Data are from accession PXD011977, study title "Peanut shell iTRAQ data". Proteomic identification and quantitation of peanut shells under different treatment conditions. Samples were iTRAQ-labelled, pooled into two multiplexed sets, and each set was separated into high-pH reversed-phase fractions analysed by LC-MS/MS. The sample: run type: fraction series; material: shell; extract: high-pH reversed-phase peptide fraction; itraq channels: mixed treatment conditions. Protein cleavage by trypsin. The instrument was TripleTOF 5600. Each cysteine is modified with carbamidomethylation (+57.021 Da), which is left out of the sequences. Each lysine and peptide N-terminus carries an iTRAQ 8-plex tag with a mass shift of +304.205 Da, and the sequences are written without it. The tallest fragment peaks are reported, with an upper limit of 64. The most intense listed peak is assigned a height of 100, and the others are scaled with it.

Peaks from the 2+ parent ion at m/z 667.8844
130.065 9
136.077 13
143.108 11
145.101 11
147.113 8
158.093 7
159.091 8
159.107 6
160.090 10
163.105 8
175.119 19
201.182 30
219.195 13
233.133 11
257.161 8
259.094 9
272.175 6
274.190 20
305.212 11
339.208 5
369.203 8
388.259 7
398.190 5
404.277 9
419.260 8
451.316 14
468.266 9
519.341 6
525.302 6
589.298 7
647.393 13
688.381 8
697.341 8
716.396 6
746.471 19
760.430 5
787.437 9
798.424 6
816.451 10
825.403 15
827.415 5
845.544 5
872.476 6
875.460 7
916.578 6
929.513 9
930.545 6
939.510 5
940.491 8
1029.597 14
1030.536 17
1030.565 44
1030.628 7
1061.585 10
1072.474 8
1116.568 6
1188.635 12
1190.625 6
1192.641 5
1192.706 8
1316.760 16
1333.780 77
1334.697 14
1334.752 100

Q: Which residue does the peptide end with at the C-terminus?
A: Arginine (R).

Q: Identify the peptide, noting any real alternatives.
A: TIQVWEVR (near certain)

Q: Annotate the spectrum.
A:
158.093	y1-NH3+
159.091	imm. W
175.119	y1+
257.161	y2-NH3+
274.190	y2+
305.212	whole tag
519.341	b2+
589.298	y4+
647.393	b3+
688.381	y5+
746.471	b4+
798.424	y6-H2O+
816.451	y6+
929.513	y7+
1061.585	b6+

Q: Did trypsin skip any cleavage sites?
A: Missed cleavages: none.

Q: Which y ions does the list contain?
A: y1, y2, y4, y5, y6 and y7.